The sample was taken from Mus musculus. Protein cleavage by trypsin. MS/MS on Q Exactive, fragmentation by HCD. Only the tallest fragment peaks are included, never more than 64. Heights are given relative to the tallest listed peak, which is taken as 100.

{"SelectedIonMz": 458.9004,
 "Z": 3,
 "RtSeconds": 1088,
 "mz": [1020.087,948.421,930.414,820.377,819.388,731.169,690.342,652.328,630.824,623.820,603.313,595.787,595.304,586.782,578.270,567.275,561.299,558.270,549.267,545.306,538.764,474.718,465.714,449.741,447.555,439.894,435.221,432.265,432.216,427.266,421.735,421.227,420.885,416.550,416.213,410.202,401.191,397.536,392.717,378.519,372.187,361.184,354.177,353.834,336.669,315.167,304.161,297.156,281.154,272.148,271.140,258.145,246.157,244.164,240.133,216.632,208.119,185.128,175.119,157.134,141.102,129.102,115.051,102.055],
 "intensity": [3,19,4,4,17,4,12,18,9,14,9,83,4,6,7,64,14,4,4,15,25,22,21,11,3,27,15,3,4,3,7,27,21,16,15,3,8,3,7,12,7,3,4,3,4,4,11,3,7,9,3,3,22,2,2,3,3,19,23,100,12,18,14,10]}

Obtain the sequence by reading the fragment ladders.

Precursor m/z 458.9004, charge 3+, neutral mass 1373.679 Da.

y ions, from the C-terminus, starting at water plus a proton (19.018):
y1 175.119: +156.101 = R
y2 304.161: +129.042 = E
y4 561.299: +257.138 = possibly E + K, or R + T (order not shown)
y5 690.342: +129.043 = E
y6 819.388: +129.046 = E
y7 948.421: +129.033 = E
Going from the last y ion to the whole peptide (MH+): 426.27 = a gap of unknown composition

b ladder (N-terminus first), start = proton (1.007):
b2 185.128: +184.121 = possibly A + L/I (order not shown)
b ion 427.266: +242.138 = possibly E + L/I, or K + N (order not shown)

Partial sequence: {184.121}{242.138}EEE{257.138}ER.

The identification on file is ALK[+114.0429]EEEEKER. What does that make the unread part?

The gap of 184.121 is AL, calculated 184.121.
The gap of 242.138 is K[+114.0429], calculated 242.138.
The gap of 257.138 is EK, calculated 257.138.
The peptide's calculated mass is 1373.679 Da.

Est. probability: 99%
Annotation:
175.119: y1
304.161: y2
216.632: y3++
561.299: y4
281.154: y4++
690.342: y5
819.388: y6
948.421: y7
474.718: y7++
595.787: y8++
652.328: y9++
435.221: y9+++
185.128: b2
427.266: b3
208.119: y3-NH3++
272.148: y4-H2O++
336.669: y5-H2O++
401.191: y6-H2O++
930.414: y7-H2O
465.714: y7-H2O++
586.782: y8-H2O++
157.134: a2
240.133: int. EK-H2O
258.145: int. EK
354.177: int. K[+114.0429]E-H2O
372.187: int. K[+114.0429]E
102.055: imm. E